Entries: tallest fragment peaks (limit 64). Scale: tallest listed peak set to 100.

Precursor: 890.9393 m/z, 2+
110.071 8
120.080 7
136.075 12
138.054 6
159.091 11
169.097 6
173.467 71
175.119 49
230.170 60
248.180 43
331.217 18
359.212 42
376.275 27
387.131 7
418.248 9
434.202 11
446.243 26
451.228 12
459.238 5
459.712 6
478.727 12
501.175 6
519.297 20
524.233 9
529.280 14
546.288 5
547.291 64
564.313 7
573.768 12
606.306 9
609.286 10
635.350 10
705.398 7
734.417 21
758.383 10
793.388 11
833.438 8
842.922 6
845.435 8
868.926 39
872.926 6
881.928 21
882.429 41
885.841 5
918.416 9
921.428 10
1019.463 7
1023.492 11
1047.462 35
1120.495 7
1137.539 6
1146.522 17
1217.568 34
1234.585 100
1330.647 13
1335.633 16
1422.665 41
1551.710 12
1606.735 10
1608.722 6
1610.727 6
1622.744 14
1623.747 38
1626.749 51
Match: [TMT6plex]-ESTPNC[Carbamidomethyl]EVALFER
P(correct): 0.99
PTMs: a TMT 6/10/11-plex tag on the N-terminus and carbamidomethylation on C6
Molecular formula: C73[13C]4H122N19[15N]O26S
Explained intensity: 60%
Bond coverage: 11 of 12
Protein match: Uncharacterized protein (CTHT_0056150, G0SC70)
Taxon: Chaetomium thermophilum
Peak assignments:
110.071 8 ?
120.080 7 Imm-F
136.075 12 ?
138.054 6 ?
159.091 11 ?
169.097 6 ?
173.467 71 ?
175.119 49 y1
230.170 60 intact tag
248.180 43 ?
331.217 18 a1
359.212 42 b1
376.275 27 ?
387.131 7 ?
418.248 9 a2
434.202 11 y3-NH3
446.243 26 b2
451.228 12 y3
459.238 5 ?
459.712 6 ?
478.727 12 ?
501.175 6 internal PNC[Carbamidomethyl]E
519.297 20 a3
524.233 9 ?
529.280 14 b3-H2O
546.288 5 ?
547.291 64 b3
564.313 7 y4
573.768 12 ?
606.306 9 ?
609.286 10 y10-NH3++
635.350 10 y5
705.398 7 ?
734.417 21 y6
758.383 10 b5
793.388 11 ?
833.438 8 ?
842.922 6 ?
845.435 8 ?
868.926 39 ?
872.926 6 ?
881.928 21 prec-H2O++
882.429 41 prec-NH3++
885.841 5 ?
918.416 9 b6
921.428 10 ?
1019.463 7 a7
1023.492 11 y8
1047.462 35 b7
1120.495 7 ?
1137.539 6 y9
1146.522 17 b8
1217.568 34 b9
1234.585 100 y10
1330.647 13 b10
1335.633 16 y11
1422.665 41 y12
1551.710 12 ?
1606.735 10 ?
1608.722 6 ?
1610.727 6 ?
1622.744 14 ?
1623.747 38 ?
1626.749 51 ?

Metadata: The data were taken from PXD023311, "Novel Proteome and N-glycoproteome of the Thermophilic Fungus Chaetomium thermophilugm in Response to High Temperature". Species: Thermochaetoides thermophila. Sample details: strain: CGMCC 3.17990; material: mycelium; medium: CCM medium; time: 3 days growth; temperature: 30, 50 and 55 °C mixed in one TMT set; fraction: 5. The digest was prepared with trypsin. Instrument: Q Exactive Plus (fragmentation by HCD).